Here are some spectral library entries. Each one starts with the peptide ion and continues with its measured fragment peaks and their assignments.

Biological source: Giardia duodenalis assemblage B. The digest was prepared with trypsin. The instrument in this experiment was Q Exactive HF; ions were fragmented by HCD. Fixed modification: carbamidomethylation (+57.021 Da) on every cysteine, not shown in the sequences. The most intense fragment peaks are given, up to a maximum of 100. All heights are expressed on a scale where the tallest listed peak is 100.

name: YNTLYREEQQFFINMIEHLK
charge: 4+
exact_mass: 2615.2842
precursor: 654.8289
187.144   25% (int. TL-CO)
191.081   9%
200.138   6% (int. IN-CO)
201.124   16%
215.139   15% (int. TL)
216.097   11% (int. NT)
217.136   10%
223.158   7%
228.134   11% (int. IN)
233.092   43%
233.164   15%
240.097   12%
244.166   19%
248.523   7%
250.119   13% (a2)
251.150   24% (int. HL)
261.087   22% (b2-NH3)
261.157   16%
267.108   9% (int. EH)
267.151   11% (int. FF-CO)
278.113   58% (b2)
295.144   13% (int. FF)
302.311   25%
302.353   24%
307.142   12%
357.062   7%
361.151   17% (b3-H2O)
380.193   19% (int. IEH)
397.256   39% (y3)
447.216   7%
508.286   12% (y4-H2O)
515.986   8%
524.756   12%
526.298   35% (y4)
559.230   10%
572.780   11%
581.777   12%
590.270   10% (b9-H2O++)
599.274   14% (b9++)
599.786   10%
607.782   8%
625.272   12%
639.383   52% (y5)
646.296   11%
646.802   13%
663.308   26% (b10++)
672.315   9%
706.313   9%
714.324   9%
723.348   11%
728.339   15% (b11-NH3++)
737.346   10%
738.359   21%
770.426   37% (y6)
774.374   9%
834.377   14%
867.426   20% (y7-NH3)
884.467   100% (y7)
885.458   30%
895.432   10%
947.445   9%
980.525   11% (y8-NH3)
997.545   42% (y8)
998.535   23%
1048.497   20%
1069.497   8% (b8)
1081.491   10%
1144.601   31% (y9)
1195.573   20%
1292.720   8%
1878.295   9%
$$$$
Match probability: 99%